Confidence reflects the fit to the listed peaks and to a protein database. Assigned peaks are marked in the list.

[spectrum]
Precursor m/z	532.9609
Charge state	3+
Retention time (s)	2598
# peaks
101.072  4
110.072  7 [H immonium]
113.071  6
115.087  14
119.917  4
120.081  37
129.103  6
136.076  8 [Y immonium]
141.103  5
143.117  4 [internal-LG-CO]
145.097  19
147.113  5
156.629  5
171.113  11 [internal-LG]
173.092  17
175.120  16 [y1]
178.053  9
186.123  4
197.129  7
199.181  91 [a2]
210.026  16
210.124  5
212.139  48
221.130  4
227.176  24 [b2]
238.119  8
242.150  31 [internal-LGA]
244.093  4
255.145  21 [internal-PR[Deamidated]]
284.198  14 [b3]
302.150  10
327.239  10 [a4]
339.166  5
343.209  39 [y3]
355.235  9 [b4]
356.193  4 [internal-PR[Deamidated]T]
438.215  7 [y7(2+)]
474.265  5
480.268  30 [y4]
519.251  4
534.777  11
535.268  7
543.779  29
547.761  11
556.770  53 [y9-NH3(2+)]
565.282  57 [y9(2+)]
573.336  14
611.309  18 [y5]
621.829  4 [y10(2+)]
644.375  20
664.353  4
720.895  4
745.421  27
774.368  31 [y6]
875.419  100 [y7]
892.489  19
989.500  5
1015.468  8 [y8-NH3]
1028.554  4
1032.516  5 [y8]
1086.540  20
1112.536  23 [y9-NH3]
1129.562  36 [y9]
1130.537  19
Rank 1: LLGALPR[Deamidated]TYMHPAR, probable, 90%
Formula: C72H117N21O18S | Calculated monoisotopic mass: 1595.8606 Da | Matched intensity: 60% | Backbone bonds with an ion: 11 of 13 | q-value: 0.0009 | Precursor neutral mass: 1595.861 Da | Order taken from the database: P12-A13

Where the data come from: Digestion: trypsin. How were the spectra acquired? On Q Exactive, using HCD.